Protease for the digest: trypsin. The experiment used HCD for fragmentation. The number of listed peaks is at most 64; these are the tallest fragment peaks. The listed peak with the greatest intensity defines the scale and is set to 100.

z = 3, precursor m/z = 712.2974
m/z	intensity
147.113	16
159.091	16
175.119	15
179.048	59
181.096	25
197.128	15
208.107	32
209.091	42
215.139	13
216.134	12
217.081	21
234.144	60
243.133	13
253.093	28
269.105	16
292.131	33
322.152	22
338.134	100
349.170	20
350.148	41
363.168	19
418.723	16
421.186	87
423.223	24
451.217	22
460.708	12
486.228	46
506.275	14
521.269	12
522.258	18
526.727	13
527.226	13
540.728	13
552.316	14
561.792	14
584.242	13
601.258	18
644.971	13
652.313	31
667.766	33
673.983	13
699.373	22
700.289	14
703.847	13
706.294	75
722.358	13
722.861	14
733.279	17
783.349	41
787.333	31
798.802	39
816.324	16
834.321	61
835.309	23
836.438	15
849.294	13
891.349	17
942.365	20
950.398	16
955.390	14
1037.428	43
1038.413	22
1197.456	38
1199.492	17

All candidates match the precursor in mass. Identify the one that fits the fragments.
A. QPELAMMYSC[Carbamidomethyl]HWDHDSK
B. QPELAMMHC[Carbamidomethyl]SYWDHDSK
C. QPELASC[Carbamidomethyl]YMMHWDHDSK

Answer: B

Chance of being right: 0.99
Annotated peaks: 147.11 [y1+] | 234.14 [y2+] | 349.17 [y3+] | 486.23 [y4+] | 601.26 [y5+] | 787.33 [y6+] | 950.40 [y7+] | 1037.43 [y8+] | 1197.46 [y9+] | 667.77 [y10++] | 733.28 [y11++] | 798.80 [y12++] | 834.32 [y13++] | 955.39 [y15++] | 216.13 [y2-H2O+] | 208.11 [b2-H2O+] | 209.09 [b2-NH3+] | 338.13 [b3-NH3+] | 451.22 [b4-NH3+] | 521.27 [b5-H2O+] | 522.26 [b5-NH3+] | 652.31 [b6-H2O+] | 783.35 [b7-H2O+] | 460.71 [b8-H2O++] | 540.73 [b9-H2O++] | 816.32 [b13-H2O++] | 942.37 [b15-H2O++] | 706.29 [precursor-H2O+++] | 215.14 [int(EL-CO)] | 243.13 [int(EL)] | 253.09 [int(DH)] | 269.11 [int(MH)] | 322.15 [int(YW-CO)] | 350.15 [int(YW)] | 159.09 [imm W]